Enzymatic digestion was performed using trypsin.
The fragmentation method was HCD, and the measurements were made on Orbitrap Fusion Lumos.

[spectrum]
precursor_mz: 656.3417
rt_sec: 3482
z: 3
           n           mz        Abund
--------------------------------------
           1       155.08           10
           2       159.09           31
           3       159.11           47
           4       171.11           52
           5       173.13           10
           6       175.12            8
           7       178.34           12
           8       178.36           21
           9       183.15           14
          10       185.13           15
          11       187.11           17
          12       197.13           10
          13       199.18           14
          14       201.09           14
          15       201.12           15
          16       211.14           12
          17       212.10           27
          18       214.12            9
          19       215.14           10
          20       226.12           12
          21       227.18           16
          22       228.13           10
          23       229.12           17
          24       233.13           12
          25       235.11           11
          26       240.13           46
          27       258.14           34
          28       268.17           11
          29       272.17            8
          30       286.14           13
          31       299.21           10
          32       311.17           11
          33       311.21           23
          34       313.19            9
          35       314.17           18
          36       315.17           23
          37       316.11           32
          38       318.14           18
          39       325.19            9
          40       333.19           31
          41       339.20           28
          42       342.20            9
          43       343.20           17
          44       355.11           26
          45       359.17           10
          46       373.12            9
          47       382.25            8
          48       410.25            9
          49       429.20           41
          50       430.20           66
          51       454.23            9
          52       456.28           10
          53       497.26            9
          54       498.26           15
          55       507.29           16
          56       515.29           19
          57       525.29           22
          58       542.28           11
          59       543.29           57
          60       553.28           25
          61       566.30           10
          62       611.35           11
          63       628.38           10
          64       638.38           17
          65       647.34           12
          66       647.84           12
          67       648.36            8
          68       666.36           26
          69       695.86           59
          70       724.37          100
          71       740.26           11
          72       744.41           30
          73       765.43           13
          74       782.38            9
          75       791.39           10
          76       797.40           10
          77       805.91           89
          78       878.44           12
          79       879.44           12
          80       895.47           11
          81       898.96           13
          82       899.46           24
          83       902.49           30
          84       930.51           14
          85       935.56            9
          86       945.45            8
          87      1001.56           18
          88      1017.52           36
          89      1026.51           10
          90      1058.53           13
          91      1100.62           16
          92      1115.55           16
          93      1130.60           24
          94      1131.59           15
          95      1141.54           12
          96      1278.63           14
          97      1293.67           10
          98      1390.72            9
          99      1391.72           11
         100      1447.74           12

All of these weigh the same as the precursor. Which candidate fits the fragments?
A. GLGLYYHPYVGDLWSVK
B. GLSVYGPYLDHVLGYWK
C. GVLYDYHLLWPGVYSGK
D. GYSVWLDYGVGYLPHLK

Best fit: B

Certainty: 99%
Annotation: y12^2 724.37, y13^2 805.91, y11^2 695.86, b2 171.11, b3-18 240.13, y8 1017.52, b3 258.14, imm. W 159.09, y2 333.19, y7 902.49, b4-18 339.20, y5 666.36, y4 553.28, y15^2 iso1 899.46, y9 1130.60, int. YGP 318.14, y15^2 898.96, y6 765.43, y10^2 iso1 647.84, y10^2 647.34, y12 1447.74, y11 iso1 1391.72, y10 1293.67, y11 1390.72